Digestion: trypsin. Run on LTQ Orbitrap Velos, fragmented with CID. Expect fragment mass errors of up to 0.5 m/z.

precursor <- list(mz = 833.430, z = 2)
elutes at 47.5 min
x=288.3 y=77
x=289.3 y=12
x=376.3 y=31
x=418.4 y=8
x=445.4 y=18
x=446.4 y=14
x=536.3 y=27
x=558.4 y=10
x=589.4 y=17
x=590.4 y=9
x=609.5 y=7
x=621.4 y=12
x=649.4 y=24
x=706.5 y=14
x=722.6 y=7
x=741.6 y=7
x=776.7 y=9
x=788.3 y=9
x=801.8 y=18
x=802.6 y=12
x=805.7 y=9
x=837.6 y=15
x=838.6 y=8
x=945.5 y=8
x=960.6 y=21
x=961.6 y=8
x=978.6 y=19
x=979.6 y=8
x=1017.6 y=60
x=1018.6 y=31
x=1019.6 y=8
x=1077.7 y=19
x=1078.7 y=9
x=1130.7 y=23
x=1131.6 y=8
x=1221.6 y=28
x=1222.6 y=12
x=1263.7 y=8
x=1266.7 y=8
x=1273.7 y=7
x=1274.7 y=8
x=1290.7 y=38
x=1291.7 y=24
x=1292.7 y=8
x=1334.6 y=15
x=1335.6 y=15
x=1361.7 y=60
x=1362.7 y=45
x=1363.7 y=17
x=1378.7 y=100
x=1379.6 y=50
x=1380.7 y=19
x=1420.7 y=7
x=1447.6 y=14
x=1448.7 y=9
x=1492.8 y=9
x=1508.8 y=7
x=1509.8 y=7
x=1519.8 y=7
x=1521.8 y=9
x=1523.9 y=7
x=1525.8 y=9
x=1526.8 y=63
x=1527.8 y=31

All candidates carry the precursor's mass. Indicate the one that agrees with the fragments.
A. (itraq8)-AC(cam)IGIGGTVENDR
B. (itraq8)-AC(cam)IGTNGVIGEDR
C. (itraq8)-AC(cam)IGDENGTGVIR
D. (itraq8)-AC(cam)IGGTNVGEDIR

(itraq8)-AC(cam)IGGTNVGEDIR, labeled D. b and y ion matches: 8 for A, 11 for B, 11 for C and 15 for D.

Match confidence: 99%
Fragment matches:
b11 1378.7
y2 288.3
b11-NH3 1361.7
y10 1017.6
b11 isotope 1379.6
b11-NH3 isotope 1362.7
y12 1290.7
y10 isotope 1018.6
b1 376.3
b2 536.3
y12 isotope 1291.7
b3 649.4
y11 1130.7
y9 960.6
b8 1077.7
b7 978.6
y5 589.4
b4 706.5
a3 621.4
b8 isotope 1078.7
y11 isotope 1131.6
b10 1263.7
b7 isotope 979.6
y12-NH3 1273.7